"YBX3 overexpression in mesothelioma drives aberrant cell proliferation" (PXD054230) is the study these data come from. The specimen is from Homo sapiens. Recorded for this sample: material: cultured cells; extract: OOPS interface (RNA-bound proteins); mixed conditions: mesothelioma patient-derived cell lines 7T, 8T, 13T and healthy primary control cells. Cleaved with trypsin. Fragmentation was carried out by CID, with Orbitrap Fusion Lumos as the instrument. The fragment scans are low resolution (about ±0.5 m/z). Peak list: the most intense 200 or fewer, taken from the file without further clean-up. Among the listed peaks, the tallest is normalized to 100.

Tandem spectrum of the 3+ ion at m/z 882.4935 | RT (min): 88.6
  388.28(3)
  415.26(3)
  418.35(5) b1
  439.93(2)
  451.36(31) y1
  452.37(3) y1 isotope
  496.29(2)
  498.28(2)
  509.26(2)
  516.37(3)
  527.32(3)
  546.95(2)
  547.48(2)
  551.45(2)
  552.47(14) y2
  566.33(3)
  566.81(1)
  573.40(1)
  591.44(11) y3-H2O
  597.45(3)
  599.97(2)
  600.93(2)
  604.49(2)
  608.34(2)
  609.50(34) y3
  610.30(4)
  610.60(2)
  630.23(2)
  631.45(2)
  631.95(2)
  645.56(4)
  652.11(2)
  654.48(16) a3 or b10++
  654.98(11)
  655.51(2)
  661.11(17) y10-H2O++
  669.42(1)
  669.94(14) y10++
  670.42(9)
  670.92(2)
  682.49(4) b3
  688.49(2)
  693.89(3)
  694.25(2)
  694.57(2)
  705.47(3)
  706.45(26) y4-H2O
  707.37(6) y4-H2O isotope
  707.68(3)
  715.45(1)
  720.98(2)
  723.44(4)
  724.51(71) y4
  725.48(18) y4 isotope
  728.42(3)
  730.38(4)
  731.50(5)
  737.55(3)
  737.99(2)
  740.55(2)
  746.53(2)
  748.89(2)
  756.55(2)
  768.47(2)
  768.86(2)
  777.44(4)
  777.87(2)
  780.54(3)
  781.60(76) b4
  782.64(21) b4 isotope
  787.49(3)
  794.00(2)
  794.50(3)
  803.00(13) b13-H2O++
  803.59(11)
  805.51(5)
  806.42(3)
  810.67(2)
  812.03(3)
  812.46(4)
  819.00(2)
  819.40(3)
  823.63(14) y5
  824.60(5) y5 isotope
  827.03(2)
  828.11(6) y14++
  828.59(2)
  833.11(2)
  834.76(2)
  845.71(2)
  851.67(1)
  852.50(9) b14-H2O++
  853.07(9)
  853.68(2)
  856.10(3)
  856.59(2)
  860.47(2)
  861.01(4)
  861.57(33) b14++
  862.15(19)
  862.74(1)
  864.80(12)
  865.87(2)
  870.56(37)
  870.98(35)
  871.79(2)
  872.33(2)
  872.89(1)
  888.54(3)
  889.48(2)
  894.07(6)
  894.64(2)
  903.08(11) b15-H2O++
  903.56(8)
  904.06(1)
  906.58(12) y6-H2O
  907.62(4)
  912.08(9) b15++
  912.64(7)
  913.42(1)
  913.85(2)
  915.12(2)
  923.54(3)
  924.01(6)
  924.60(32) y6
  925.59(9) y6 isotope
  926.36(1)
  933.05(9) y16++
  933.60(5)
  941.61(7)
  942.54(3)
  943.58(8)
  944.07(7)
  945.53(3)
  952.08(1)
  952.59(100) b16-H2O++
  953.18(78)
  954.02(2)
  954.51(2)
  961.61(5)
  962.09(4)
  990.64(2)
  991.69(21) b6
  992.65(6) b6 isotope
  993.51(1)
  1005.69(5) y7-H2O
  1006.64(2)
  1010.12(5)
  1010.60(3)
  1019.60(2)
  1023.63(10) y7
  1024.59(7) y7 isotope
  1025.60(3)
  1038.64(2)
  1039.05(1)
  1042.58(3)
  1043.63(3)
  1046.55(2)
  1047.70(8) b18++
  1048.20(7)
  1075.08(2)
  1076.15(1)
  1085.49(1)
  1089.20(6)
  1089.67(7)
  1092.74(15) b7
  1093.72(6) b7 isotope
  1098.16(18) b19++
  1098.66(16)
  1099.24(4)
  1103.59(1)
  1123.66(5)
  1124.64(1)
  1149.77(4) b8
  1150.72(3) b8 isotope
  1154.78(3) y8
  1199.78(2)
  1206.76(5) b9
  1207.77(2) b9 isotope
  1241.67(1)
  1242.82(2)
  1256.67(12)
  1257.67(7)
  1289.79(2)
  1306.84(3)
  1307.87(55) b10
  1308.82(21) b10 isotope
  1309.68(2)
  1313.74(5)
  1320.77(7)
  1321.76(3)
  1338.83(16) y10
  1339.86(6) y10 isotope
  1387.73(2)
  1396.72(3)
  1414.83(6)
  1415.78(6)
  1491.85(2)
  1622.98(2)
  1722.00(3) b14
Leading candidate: [+304.2071]-ITYVPITGGTPSMVTVDGTK[+304.2071] (prob. 99%)
Modified residues: a TMTpro tag on the N-terminus and a TMTpro tag on K20 | Molecular formula: C106[13C]14H199N23[15N]4O36S | Precursor mass error: -2.1 ppm | Matched intensity: 57% | Cleavages seen: 16 of 19 | From protein: Tenascin (TNC, P24821) | Position in protein: 1742-1761 | Neutral mass: 2644.459 Da | Order not shown by the fragments: T2-Y3, P5-I6, P11-S12